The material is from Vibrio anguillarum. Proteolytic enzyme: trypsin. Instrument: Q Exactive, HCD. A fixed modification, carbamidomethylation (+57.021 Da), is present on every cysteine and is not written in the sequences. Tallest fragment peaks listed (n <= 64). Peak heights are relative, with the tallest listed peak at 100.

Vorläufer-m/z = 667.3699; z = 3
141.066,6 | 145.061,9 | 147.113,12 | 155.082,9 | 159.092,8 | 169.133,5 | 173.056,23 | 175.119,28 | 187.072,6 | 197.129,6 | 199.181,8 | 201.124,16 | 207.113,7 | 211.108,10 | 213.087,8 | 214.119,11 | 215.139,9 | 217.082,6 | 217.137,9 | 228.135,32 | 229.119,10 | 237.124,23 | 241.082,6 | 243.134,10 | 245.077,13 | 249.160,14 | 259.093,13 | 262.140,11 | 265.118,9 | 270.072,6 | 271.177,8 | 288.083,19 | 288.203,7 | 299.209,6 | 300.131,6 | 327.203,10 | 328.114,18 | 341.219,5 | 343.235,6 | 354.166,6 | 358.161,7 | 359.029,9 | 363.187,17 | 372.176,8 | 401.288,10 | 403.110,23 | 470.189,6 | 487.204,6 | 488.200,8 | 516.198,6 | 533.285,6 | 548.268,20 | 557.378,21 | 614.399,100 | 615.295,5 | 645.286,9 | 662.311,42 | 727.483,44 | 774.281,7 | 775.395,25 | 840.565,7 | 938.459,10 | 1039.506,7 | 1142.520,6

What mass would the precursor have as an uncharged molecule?
Computed: 1999.088 Da. Method: (m/z − 1.00728) × 3.

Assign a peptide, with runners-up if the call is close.
1. VQLNCSIDETLLGGVIIR (prob. 99%)

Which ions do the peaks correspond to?
614.399 [y6], 727.483 [y7], 228.135 [b2], 175.119 [y1], 557.378 [y5], 214.119 [internal GGV], 327.203 [internal LGGV], 401.288 [y3], 211.108 [b2-NH3], 271.177 [y2-NH3], 358.161 [internal IDE], 288.203 [y2], 840.565 [y8], 1142.520 [b10-H2O], 341.219 [b3], 615.295 [b5]
Likely also present: DGDDIEELATYINGQTDK, charge 3, m/z 666.31; its peaks: 147.113 [y1], 173.056 [b2], 262.140 [y2], 288.083 [b3], 363.187 [y3], 403.110 [b4], 516.198 [b5], 548.268 [y5], 662.311 [y6], 774.281 [b7], 775.395 [y7], 938.459 [y8], 1039.506 [y9]